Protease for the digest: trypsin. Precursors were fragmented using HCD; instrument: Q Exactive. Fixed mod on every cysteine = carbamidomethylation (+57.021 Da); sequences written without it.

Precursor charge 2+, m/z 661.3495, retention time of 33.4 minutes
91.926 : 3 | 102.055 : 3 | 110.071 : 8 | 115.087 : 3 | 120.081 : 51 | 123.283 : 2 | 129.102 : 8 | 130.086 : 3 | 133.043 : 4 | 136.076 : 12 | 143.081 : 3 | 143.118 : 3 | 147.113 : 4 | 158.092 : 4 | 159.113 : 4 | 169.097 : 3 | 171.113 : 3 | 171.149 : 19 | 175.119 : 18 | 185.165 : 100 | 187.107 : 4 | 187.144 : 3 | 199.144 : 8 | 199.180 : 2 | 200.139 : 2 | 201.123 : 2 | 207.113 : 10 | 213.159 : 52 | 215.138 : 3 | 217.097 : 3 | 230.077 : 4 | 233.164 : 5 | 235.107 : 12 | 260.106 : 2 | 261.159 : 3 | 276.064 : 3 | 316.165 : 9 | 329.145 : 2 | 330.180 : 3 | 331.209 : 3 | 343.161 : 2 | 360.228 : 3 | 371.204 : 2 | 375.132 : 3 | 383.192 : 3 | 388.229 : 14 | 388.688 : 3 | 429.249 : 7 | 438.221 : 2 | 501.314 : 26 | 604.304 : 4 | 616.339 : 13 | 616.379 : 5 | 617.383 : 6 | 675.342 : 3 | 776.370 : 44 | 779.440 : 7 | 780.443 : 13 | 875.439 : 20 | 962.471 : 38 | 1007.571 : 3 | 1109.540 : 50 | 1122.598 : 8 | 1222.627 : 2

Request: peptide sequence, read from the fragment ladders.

Converting the precursor at m/z 661.3495 (2+) to neutral mass gives 1320.684 Da.

y-ion ladder, read starting at the C-terminus, from H2O plus a proton (19.018):
y1 175.119: +156.101 = R
y 331.209: +156.090 = a gap that could be R, or G + V
y 388.229: +57.020 = G
y 501.314: +113.085 = L/I
y 616.339: +115.025 = D
y 776.370: +160.031 = C(+57.02)
y 875.439: +99.069 = V
y 962.471: +87.032 = S
y 1109.540: +147.069 = F
y 1222.627: +113.087 = L/I
Going from the last y ion to the whole peptide (MH+): 99.06 = V

Reading from the N-terminal end, the b series starts at a proton (1.007):
b2 213.159: +212.152 = a gap that could be L/I + V
b3 360.228: +147.069 = F

Putting the steps together: VLFSVCDLG[156.090]R. This is not a full sequence. Each L may be isoleucine.

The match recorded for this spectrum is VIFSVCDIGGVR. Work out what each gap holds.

GV accounts for the 156.090 gap (calc. 156.090).
Whole peptide: calculated 1320.686 Da, measured 1320.684.

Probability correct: 99%
Interpreted peaks: 185.165 is a_2; 213.159 is b_2; 120.081 is immonium F; 1109.540 is y_10; 776.370 is y_7; 962.471 is y_9; 501.314 is y_5; 875.439 is y_8; 175.119 is y_1; 388.229 is y_4; 616.339 is y_6; 235.107 is int FS; 207.113 is int FS-CO; 429.249 is b_4-H2O; 233.164 is int IF-CO; 133.043 is immonium C(cam); 159.113 is int SV-CO; 187.107 is int SV; 158.092 is y_1-NH3; 143.118 is int IG-CO; 276.064 is int CD; 261.159 is int IF; 360.228 is b_3; 217.097 is int FS-H2O; 169.097 is int SV-H2O; 331.209 is y_3; 375.132 is int VCD; 171.113 is int IG; 388.688 is y_7²⁺; 343.161 is int DIGG; 438.221 is y_8²⁺; 260.106 is int VC; 371.204 is y_4-NH3; 1222.627 is y_11